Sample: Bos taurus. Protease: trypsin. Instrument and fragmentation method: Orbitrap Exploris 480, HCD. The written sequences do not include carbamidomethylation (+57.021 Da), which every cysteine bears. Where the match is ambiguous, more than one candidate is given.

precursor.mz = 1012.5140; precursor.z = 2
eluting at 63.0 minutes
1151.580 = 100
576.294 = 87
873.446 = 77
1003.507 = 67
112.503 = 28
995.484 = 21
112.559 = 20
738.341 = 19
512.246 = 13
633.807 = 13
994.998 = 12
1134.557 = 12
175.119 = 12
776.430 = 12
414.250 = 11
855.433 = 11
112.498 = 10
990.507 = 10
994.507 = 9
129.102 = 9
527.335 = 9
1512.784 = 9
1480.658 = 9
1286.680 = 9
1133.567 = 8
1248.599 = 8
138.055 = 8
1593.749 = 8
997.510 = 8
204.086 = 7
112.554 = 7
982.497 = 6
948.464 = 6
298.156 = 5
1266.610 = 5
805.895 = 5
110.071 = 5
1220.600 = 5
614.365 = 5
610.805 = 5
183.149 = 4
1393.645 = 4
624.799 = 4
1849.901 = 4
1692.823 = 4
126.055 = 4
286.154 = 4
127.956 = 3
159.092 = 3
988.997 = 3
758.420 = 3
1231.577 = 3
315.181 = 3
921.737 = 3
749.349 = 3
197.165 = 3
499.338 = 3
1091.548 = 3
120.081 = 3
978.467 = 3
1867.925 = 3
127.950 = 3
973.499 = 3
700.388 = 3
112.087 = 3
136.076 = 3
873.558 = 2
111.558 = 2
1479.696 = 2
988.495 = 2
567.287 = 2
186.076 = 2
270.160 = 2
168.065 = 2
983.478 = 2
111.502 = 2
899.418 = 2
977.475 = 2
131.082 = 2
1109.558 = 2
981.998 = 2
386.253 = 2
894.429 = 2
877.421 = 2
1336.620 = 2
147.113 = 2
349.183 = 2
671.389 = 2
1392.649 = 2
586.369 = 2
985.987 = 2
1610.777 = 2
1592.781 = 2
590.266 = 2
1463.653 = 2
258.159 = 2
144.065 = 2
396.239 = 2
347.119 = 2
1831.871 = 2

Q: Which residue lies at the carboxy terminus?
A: It is arginine (R).

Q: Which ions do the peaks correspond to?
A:
* 175.119 = y1 +R
* 349.183 = y3 +SS
* 512.246 = y4 +Y
* 738.341 = y6 +PE
* 995.484 = y8 +TR
* 1151.580 = y10 +GV
* 576.294 = y10++
* 1266.610 = y11 +N[Deamidated]
* 633.807 = y11++
* 749.349 = y14++ +SGS
* 1610.777 = y15 +L
* 805.895 = y15++
* 855.433 = y16++ +V
* 948.464 = y17++ +W
* 315.181 = b2 +KW
* 414.250 = b3 +V
* 527.335 = b4 +L
* 614.365 = b5 +S
* 671.389 = b6 +G
* 758.420 = b7 +S
* 873.446 = b8 +N[Deamidated]
* 1286.680 = b12
* 1512.784 = b14 +PE
* 1849.901 = b17 +YSS
* 877.421 = y7-NH3
* 977.475 = y8-H2O
* 978.467 = y8-NH3
* 1133.567 = y10-H2O
* 1134.557 = y10-NH3
* 567.287 = y10-H2O++
* 1248.599 = y11-H2O
* 624.799 = y11-H2O++
* 1336.620 = y12-NH3
* 1392.649 = y13-H2O
* 1393.645 = y13-NH3
* 1479.696 = y14-H2O
* 1480.658 = y14-NH3
* 1592.781 = y15-H2O
* 1593.749 = y15-NH3
* 1692.823 = y16-NH3
* 298.156 = b2-NH3
* 396.239 = b3-H2O
* 386.253 = a3
* 499.338 = a4
* 586.369 = a5
* 1003.507 = p-H2O++
* 258.159 = int WV-CO
* 286.154 = int WV
* 347.119 = int SGSN[Deamidated]
* 112.087 = imm. R-NH3
* 136.076 = imm. Y
* 159.092 = imm. W

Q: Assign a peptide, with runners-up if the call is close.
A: {"KWVLSGSN[Deamidated]GVTRPEYSSR": "99%"}

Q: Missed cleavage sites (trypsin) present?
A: Cleavage did not occur after K1; the total is 1.

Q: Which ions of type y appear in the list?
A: y1, y3, y4, y6, y8, y10, y11, y14, y15, y16 and y17.

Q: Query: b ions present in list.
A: b2, b3, b4, b5, b6, b7, b8, b12, b14 and b17.

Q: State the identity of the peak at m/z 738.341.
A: It is y6 at m/z 738.341: the last 6 residues (PEYSSR), charge 1+.